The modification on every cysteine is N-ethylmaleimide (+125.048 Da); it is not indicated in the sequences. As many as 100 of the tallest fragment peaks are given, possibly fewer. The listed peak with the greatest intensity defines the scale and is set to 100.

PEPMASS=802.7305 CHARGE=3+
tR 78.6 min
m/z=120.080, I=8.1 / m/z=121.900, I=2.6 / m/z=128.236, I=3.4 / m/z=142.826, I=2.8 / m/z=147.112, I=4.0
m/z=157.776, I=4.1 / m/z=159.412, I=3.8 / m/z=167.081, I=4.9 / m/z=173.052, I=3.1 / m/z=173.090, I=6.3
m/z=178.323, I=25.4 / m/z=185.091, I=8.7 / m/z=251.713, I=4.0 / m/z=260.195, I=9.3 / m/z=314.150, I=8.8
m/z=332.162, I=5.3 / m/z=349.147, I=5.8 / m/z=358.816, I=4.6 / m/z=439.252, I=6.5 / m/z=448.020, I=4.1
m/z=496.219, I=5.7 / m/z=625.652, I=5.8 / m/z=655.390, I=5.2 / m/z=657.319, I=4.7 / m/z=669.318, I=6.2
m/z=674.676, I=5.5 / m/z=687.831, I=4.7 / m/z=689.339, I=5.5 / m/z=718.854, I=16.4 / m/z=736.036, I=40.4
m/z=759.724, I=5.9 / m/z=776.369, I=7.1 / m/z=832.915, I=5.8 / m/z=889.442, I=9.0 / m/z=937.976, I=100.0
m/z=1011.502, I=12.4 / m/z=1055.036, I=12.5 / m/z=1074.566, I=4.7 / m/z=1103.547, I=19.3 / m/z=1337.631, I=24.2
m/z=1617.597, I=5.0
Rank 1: EAPSFPLIDVPDHQLNEEDLK
Assignment confidence: high
Precursor error: -2.2 ppm; Backbone bonds with an ion: 11 of 20; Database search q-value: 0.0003; Measured neutral mass: 2405.170 Da; Residues whose order the peaks leave open: E1-A2, P11-D19
Interpreted peaks: 120.080 = imm(F), 147.112 = y1, 167.081 = internal PS-18, 173.090 = a2, 185.091 = internal PS, 260.195 = y2, 314.150 = internal PSF-18, 332.162 = internal PSF, 439.252 = internal PLID, 669.318 = y11(2+), 718.854 = y12(2+), 736.036 = y19(3+), 776.369 = y13(2+), 832.915 = y14(2+), 889.442 = y15(2+), 937.976 = y16(2+), 1011.502 = y17(2+), 1055.036 = y18(2+), 1103.547 = y19(2+), 1337.631 = y11

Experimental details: The study covers Yarrowia lipolytica and Rhodotorula toruloides. Recorded for this sample: strain: IFO0880; material: cells; method: label-free data-dependent acquisition, Orbitrap Fusion Lumos. The protease used was trypsin. Fragment ions were generated by HCD.